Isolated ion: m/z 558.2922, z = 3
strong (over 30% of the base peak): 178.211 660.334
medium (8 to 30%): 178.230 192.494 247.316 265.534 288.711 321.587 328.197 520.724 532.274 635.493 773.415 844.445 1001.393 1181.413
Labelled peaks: 532.274: y4 | 660.334: y5 | 773.415: y6 | 844.445: y7
Top candidate: EK(+114.04)SQK(+114.04)AIQDEIR 0.40
Measured neutral mass: 1671.855 Da

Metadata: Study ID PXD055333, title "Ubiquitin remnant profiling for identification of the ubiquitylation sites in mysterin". The sample was taken from Homo sapiens. Conditions of this sample: strain: HEK293T; material: cells; genotype: mysterin RING finger mutant (H4014N) overexpression; extract: K-ε-GG ubiquitin remnant peptide enrichment. For digestion, trypsin was used. Instrument: Orbitrap Fusion Lumos; fragmentation: HCD.